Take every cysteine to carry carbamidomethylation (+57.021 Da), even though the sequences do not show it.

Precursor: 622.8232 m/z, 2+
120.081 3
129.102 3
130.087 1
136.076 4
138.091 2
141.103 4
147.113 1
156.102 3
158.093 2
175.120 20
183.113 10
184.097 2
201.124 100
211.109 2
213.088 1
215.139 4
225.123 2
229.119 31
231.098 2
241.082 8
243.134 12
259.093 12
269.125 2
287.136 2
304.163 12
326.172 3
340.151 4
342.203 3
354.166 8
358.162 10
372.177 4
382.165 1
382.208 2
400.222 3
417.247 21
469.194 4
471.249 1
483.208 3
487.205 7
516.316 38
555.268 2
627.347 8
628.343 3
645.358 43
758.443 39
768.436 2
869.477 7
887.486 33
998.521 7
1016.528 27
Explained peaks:
  175.12 y(1) +R
  304.16 y(2) +E
  417.25 y(3) +L
  516.32 y(4) +V
  645.36 y(5) +E
  758.44 y(6) +L
  887.49 y(7) +E
  1016.53 y(8) +E
  229.12 b(2) +DL
  358.16 b(3) +E
  487.21 b(4) +E
  158.09 y(1)-NH3
  287.14 y(2)-NH3
  400.22 y(3)-NH3
  627.35 y(5)-H2O
  869.48 y(7)-H2O
  998.52 y(8)-H2O
  211.11 b(2)-H2O
  340.15 b(3)-H2O
  469.19 b(4)-H2O
  201.12 a(2)
  215.14 int(LE-CO)
  225.12 int(LE-H2O)
  231.10 int(EE-CO)
  241.08 int(EE-H2O)
  243.13 int(LE)
  259.09 int(EE)
  342.20 int(LEV)
  354.17 int(LEE-H2O)
  372.18 int(LEE)
  471.25 int(ELEV)
Proposed peptide: DLEELEVLER (confidence 99%)
Mods: none
Calculated monoisotopic mass: 1243.6296 Da
Bonds covered: 8 of 9
From protein: Reticulon-4 (RTN4, Q9NQC3)
Protein positions: 48-57
Protein's organism: Homo sapiens
Measured neutral mass: 1243.632 Da

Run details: Organism(s): Homo sapiens. MS/MS fragmentation: HCD.